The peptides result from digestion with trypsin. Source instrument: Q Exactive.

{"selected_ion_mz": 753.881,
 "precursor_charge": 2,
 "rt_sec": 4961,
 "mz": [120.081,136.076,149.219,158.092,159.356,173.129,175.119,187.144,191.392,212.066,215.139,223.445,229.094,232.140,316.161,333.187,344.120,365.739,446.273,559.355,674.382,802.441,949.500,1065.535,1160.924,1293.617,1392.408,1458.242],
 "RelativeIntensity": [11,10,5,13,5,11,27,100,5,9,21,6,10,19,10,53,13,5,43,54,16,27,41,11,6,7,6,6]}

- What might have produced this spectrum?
  TLNNDFQDIITGR
Certainty: 0.99

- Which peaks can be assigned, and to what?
  120.081,imm(F)
158.092,y1-NH3+
175.119,y1+
187.144,a2+
215.139,b2+
229.094,int NN
232.140,y2+
316.161,y3-NH3+
333.187,y3+
344.120,int NND
446.273,y4+
559.355,y5+
674.382,y6+
802.441,y7+
949.500,y8+

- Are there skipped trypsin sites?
  None were missed.

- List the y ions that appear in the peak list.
  y1, y2, y3, y4, y5, y6, y7 and y8.

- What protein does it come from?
  Nitroreductase (BG04_2021, A0A0B6AX05), residues 6 to 18.

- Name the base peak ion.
  mz=187.144; ion=a2+; description=the first 2 residues (TL), charge 1+, minus CO